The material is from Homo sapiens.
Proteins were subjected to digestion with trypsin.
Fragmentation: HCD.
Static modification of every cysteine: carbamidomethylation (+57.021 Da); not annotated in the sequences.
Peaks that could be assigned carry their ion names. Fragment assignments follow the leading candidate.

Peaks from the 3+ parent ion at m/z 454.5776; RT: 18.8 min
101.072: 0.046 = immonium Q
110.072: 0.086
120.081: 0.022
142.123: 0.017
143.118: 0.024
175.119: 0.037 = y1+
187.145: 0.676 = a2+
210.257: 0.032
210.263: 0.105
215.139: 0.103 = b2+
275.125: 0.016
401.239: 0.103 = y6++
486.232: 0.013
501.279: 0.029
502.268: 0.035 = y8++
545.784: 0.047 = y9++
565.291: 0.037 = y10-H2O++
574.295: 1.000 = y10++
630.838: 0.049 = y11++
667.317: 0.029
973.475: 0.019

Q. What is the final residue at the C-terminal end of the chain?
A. Arginine, symbol R.

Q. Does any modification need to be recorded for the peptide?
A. No, none to report.

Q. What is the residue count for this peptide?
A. The peptide has 12 residues.

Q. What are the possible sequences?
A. TLGSSDTQQLRR
ID confidence: very strong, 99%

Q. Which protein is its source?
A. BUD13 homolog (BUD13, Q9BRD0), residues 255 to 266.

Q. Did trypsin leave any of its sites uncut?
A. Count: 1. Location: after R11.

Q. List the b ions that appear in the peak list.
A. b2.

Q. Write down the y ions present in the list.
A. y1, y6, y8, y9, y10 and y11.